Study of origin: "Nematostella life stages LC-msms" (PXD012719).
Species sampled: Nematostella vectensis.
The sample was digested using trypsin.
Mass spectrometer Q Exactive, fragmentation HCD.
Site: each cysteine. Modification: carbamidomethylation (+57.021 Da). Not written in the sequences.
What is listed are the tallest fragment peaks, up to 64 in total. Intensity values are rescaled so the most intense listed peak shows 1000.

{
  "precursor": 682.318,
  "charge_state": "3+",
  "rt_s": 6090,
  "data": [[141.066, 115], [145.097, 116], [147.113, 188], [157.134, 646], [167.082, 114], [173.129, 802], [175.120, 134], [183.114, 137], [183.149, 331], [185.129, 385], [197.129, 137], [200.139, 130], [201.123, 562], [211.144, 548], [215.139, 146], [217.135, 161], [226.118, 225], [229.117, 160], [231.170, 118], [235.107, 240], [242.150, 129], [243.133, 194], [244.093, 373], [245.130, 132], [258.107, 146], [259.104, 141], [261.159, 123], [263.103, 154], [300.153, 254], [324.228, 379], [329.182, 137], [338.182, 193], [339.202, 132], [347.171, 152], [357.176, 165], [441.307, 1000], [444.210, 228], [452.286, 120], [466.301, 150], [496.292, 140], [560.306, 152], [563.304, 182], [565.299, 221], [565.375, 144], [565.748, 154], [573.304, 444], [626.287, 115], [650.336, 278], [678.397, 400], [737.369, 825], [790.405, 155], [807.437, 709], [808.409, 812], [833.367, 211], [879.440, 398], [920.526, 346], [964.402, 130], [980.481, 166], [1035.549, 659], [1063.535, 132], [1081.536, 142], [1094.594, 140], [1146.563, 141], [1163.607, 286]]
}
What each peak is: 147.113: y1, 563.304: y5, 650.336: y6, 737.369: y7, 808.409: y8, 879.440: y9, 980.481: y10, 1081.536: y11, 185.129: b2, 300.153: b3, 833.367: b7, 964.402: b8, 1063.535: y11-H2O, 157.134: a2
Likeliest peptide: ALDFEQEMTTAASSSSLEK, probability 99%
Modified residues: none; Elemental formula: C85H137N21O35S; Monoisotopic mass: 2043.9307 Da; Share of listed intensity explained: 28%; Bonds covered: 11 of 18; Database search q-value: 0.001; Neutral mass: 2043.932 Da; Specificity: one end was not made by the enzyme; Residues whose order the peaks leave open: A1-L2, F4-E7, S15-E18